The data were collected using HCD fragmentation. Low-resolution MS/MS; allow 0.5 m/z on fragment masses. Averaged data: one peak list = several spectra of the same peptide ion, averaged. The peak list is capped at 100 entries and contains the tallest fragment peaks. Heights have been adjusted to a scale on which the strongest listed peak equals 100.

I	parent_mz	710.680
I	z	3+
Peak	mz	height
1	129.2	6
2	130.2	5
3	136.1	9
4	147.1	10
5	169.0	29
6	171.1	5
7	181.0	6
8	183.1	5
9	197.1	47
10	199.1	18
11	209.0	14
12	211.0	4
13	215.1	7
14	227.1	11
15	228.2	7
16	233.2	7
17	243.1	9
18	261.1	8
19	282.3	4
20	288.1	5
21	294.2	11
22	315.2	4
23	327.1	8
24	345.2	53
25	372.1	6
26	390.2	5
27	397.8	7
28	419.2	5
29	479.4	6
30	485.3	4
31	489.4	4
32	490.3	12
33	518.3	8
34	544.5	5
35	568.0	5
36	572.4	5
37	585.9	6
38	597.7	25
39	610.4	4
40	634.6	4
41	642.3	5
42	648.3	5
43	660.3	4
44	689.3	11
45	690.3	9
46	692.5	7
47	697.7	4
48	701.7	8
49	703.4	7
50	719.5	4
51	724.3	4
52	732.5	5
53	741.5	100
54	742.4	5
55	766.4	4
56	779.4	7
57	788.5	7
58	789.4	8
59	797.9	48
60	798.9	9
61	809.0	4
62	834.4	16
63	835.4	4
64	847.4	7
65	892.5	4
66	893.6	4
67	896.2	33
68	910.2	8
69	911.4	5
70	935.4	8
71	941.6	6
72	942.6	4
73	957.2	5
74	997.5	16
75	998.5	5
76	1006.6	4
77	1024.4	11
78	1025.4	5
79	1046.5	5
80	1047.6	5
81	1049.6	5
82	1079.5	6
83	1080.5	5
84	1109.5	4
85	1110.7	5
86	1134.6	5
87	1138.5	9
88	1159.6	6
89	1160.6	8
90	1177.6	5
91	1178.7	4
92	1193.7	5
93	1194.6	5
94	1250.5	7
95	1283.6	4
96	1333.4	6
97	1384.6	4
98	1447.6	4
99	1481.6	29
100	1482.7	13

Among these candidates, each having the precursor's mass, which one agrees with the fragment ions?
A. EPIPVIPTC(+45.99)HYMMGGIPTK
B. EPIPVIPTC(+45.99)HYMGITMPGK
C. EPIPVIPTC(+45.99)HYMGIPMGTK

The peptide is EPIPVIPTC(+45.99)HYMMGGIPTK (A).

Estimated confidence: very high
Annotated peaks: 147.1 [y1]; 345.2 [y3]; 572.4 [y6]; 703.4 [y7]; 834.4 [y8]; 997.5 [y9]; 1134.6 [y10]; 1283.6 [y11]; 642.3 [y11 2+]; 1384.6 [y12]; 1481.6 [y13]; 741.5 [y13 2+]; 797.9 [y14 2+]; 896.2 [y16 2+]; 597.7 [y16 3+]; 227.1 [b2]; 327.1 [y3-H2O]; 209.0 [b2-H2O]; 419.2 [b4-H2O]; 518.3 [b5-H2O]; 199.1 [a2]; 136.1 [Imm-Y]; 835.4 [y8 M+1]; 998.5 [y9 M+1]; 1482.7 [y13 M+1]